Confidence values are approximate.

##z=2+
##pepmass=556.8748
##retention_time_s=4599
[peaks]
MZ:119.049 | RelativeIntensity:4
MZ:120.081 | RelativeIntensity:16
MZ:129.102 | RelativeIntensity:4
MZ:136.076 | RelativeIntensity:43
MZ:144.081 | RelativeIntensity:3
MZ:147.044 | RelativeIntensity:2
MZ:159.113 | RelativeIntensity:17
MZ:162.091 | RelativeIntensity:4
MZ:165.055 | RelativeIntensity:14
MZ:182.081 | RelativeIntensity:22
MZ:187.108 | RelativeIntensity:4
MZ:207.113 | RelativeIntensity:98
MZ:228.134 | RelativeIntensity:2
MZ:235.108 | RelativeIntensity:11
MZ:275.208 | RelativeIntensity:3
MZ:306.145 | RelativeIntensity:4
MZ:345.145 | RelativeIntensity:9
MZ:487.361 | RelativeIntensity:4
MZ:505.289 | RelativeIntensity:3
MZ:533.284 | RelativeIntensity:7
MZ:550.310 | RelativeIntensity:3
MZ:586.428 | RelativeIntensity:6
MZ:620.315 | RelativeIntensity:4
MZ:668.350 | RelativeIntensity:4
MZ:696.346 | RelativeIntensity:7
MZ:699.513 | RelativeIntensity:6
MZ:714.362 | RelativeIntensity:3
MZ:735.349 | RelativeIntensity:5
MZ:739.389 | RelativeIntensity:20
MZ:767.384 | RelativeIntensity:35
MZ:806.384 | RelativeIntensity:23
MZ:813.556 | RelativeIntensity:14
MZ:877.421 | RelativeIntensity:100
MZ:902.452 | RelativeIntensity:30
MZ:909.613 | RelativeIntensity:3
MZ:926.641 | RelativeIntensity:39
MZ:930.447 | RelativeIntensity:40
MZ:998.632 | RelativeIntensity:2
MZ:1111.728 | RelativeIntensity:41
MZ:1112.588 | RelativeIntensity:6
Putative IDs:
1. SVLNLVIVKK [90%]
Mods: none | Calculated mass: 1111.7329 Da | Precursor mass error: +1.9 ppm | Matched intensity: 15% | Cleavages seen: 6 of 9 | Species: Homo sapiens | Observed mass: 1111.735 Da | Residues whose order the peaks leave open: S1-V2, I7-V8
Fragment matches:
y2 +KK	275.208
y4 +IV	487.361
y5 +V	586.428
y6 +L	699.513
y7 +N	813.556
y8 +L	926.641
b2 +SV	187.108
y1-H2O	129.102
y8-NH3	909.613
a2	159.113
Probable second peptide in the scan: SFAARSFYY [z=2] - y1 182.081, b2 235.108, b3 306.145, y2 345.145, b5 533.284, b6 620.315, y5 735.349, b7 767.384, y6 806.384, y7 877.421, b8 930.447

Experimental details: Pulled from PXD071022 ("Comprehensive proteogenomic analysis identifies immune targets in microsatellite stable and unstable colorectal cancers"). The origin of the sample is Homo sapiens. Sample details: material: primary tumor tissue (colon); clinical group: colorectal adenocarcinoma; extract: HLA class I peptides (W6/32 immunoprecipitation). The experiment did not involve protease digestion of the sample. Instrument for these spectra: Orbitrap Ascend.